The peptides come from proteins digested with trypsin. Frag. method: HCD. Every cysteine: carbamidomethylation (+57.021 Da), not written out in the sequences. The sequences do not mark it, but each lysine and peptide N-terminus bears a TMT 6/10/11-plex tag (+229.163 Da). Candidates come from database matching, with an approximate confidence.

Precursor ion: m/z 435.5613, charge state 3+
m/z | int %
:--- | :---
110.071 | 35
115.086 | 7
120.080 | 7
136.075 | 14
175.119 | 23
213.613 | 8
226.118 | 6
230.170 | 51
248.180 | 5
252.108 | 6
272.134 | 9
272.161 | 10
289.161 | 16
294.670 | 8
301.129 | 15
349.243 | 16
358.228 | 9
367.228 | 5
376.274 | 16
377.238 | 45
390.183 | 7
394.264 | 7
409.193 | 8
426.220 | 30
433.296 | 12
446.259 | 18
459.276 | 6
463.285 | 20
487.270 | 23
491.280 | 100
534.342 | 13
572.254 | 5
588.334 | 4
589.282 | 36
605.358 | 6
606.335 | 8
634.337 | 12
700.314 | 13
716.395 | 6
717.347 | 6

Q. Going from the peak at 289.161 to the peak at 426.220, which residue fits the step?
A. It works out to 137.059, which fits histidine (H) (residue mass 137.059).

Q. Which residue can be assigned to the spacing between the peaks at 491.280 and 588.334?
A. For a gap of 97.054, the match is proline (P), with residue mass 97.053.

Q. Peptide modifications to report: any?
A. No modifications to list.

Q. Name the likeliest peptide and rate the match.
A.
#1 FNPQYHNR [firm, 99%]

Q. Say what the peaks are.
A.
ion	m/z
H immonium	110.071
F immonium	120.080
Y immonium	136.075
y1	175.119
y3++	213.613
internal-PQ	226.118
whole tag	230.170
internal-HN	252.108
y2-NH3	272.134
y2	289.161
internal-YH	301.129
a1	349.243
b1	377.238
y3-NH3	409.193
y3	426.220
a2	463.285
b2	491.280
y4-NH3	572.254
b3	588.334
y4	589.282
y5-NH3	700.314
b4	716.395
y5	717.347

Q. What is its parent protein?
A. SPATS2-like protein (Spats2l, Q91WJ7, Mus musculus), residues 438 to 445.

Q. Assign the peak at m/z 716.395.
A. m/z 716.395 corresponds to b4, i.e. the first 4 residues (FNPQ), charge 1+.